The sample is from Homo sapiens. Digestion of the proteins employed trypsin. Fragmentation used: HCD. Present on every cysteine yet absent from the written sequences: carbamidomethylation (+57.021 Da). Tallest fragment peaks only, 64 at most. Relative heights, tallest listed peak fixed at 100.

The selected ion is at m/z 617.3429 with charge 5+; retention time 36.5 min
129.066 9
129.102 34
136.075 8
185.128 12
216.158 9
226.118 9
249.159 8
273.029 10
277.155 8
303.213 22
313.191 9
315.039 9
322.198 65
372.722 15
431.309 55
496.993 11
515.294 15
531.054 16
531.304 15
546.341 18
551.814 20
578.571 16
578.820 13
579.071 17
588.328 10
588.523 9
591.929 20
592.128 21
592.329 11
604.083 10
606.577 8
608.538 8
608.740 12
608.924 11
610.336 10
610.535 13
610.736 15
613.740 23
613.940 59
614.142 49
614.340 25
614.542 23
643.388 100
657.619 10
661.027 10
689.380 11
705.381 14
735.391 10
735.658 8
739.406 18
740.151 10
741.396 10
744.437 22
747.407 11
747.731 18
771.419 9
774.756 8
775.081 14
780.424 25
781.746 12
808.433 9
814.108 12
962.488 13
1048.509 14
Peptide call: GASNKYLVEFRAGKMSLKGTTVTPDKRK
Est. probability: 90%
Modified residues: none
Chemical formula: C135H228N40O40S
Calculated mass: 3081.6757 Da
Precursor mass error: +0.8 ppm
Observed mass: 3081.678 Da
Order not shown by the fragments: G1-A2, S3-E9, F10-K18, G19-T21, R27-K28
Peak assignments:
643.388: y5+
322.198: y5++
613.940: parent-NH3^5
431.309: y3+
614.142: parent-NH3^5 isotope
129.102: y1-H2O+
780.424: b22+++
614.340: parent-NH3^5 2nd isotope
614.542: parent-NH3^5 3rd isotope
613.740: parent-H2O^5
744.437: y6+
303.213: y2+
551.814: y10++
546.341: y4+
372.722: y6++
962.488: b9+
814.108: b23+++
747.407: b21+++
661.027: b18+++
216.158: y3++
129.066: b2+
313.191: y5-H2O++
277.155: internal YL
136.075: imm Y
249.159: internal YL-CO